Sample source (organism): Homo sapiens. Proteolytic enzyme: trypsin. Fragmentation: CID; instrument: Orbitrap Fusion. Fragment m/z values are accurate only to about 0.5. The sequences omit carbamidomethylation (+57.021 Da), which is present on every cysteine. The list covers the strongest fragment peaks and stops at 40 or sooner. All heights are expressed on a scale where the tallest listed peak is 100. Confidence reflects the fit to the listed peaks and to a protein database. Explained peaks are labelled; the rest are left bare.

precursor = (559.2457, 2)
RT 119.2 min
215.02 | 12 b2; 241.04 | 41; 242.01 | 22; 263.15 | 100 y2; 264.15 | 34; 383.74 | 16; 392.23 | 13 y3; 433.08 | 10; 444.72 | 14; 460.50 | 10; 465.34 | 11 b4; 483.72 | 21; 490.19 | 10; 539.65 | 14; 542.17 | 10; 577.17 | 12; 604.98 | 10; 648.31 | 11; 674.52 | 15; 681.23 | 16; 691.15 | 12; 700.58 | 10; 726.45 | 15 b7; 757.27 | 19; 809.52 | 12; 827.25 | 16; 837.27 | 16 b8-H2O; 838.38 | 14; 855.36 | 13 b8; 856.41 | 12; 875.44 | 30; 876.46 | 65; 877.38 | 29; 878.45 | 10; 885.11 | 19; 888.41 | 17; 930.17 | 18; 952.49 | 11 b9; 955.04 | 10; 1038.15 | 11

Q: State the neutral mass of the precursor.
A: The value is 1116.477 Da, the product of (m/z − 1.00728) and 2.

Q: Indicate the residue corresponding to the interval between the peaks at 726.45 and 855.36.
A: That is a gap of 128.91, so it matches glutamate (E) (residue mass 129.04).

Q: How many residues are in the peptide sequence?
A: Peptide length = 10 residues.

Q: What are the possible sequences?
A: VDYSGGFEPF
Estimated confidence: 0.99
Other possibilities: none close